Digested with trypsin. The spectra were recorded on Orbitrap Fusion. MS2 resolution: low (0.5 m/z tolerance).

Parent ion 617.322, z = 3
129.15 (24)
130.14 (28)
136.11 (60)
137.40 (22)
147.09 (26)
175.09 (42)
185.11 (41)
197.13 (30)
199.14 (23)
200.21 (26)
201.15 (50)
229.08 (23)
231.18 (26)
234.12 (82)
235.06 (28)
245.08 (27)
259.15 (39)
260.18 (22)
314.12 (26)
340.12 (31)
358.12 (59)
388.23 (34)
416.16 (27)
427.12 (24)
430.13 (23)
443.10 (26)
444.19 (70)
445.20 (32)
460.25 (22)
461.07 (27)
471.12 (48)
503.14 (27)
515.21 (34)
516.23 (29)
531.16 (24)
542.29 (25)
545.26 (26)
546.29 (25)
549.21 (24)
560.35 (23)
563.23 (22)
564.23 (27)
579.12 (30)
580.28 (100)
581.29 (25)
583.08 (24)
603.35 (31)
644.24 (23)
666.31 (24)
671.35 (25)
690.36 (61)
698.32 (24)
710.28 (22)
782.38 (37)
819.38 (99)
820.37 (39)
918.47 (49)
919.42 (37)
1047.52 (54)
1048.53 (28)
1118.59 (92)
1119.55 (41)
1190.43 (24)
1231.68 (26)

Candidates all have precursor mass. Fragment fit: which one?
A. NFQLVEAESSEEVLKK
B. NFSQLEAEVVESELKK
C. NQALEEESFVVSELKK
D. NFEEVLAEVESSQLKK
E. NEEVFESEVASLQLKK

D, peptide NFEEVLAEVESSQLKK. Matches (b and y ions) = 8 for A, 5 for B, 7 for C, 13 for D and 7 for E.

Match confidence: firm, 99%
Marked peaks:
mz,ion
147.09,y1
388.23,y3
603.35,y5
690.36,y6
819.38,y7
918.47,y8
460.25,y8^2
1047.52,y9
1118.59,y10
1231.68,y11
666.31,y12^2
444.19,y12^3
245.08,b2-17
503.14,b4-17
234.12,a2
820.37,y7 isotope
1048.53,y9 isotope
1119.55,y10 isotope